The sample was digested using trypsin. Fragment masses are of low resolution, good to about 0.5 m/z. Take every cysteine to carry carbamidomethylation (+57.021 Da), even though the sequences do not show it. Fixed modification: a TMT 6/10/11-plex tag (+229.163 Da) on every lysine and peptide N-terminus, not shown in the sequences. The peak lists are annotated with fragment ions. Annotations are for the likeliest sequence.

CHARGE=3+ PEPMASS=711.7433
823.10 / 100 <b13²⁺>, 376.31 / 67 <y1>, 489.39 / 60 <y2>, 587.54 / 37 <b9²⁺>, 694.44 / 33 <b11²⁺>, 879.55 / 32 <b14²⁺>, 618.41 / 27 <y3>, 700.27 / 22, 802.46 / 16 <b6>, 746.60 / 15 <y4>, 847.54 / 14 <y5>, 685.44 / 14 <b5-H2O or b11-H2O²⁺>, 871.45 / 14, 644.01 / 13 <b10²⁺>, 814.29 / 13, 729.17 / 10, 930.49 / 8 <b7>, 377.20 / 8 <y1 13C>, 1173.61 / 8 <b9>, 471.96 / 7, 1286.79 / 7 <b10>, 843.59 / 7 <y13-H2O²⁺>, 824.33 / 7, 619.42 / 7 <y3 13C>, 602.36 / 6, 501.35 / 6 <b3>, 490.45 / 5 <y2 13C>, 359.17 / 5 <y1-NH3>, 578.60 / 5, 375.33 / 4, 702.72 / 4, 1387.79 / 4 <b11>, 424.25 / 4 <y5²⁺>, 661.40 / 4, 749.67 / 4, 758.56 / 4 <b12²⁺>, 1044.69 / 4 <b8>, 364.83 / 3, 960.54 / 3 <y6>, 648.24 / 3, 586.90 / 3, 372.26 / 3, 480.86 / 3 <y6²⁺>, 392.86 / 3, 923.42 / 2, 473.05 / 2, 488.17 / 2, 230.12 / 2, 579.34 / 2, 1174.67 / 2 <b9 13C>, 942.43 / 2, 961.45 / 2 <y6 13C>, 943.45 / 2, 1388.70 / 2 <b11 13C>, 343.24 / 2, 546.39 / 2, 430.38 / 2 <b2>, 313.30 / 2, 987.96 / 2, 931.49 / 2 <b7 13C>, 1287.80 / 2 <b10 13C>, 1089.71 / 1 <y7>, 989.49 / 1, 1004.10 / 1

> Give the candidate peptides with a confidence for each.
SLATTVQNELTQELK
Assignment confidence: near certain, 99%

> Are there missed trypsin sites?
None were missed.